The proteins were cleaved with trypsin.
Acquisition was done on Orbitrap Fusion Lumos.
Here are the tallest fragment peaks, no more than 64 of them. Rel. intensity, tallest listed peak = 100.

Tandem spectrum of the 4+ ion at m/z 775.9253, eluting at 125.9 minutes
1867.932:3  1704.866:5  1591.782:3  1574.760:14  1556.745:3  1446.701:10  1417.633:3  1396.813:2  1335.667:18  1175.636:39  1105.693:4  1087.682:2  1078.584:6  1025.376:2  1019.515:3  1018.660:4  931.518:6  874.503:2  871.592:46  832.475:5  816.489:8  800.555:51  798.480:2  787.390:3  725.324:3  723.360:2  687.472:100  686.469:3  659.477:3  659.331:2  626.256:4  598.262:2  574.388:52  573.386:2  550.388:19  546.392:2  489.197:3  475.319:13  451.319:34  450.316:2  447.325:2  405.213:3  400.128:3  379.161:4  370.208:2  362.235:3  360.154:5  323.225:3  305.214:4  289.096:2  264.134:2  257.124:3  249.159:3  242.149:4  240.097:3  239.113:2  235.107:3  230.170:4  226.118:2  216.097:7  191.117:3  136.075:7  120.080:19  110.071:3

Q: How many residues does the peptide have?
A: 21 residues in total.

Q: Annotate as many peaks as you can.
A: 451.319 is y1, 550.388 is y2, 816.489 is y4, 931.518 is y5, 1078.584 is y6, 1175.636 is y7, 1335.667 is y8, 1591.782 is y10, 1704.866 is y11, 1867.932 is y12, 362.235 is b1, 475.319 is b2, 574.388 is b3, 687.472 is b4, 800.555 is b5, 871.592 is b6, 1018.660 is b7, 1105.693 is b8, 1396.813 is b10, 798.480 is y4-H2O, 659.331 is y8-H2O^2+, 1446.701 is y9-NH3, 723.360 is y9-H2O^2+, 1574.760 is y10-NH3, 787.390 is y10-H2O^2+, 1087.682 is b8-H2O, 447.325 is a2, 546.392 is a3, 659.477 is a4, 216.097 is int(SQ), 235.107 is int(FS), 242.149 is int(LQ), 257.124 is int(QQ), 289.096 is int(QC(+57.02)), 360.154 is int(PFD), 370.208 is int(LQQ), 379.161 is int(SQY), 405.213 is int(QYL), 489.197 is int(PFDE), 626.256 is int(PFDEH), 725.324 is int(PFDEHV), 110.071 is imm. H, 120.080 is imm. F, 136.075 is imm. Y, 305.214 is cleaved tag

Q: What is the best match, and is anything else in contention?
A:
#1 (+304.21)-GLVLIAFSQYLQQC(+57.02)PFDEHVK(+304.21), near certain, 99%

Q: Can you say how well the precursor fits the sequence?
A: Calculated m/z 775.9251 implies an error of +0.3 ppm.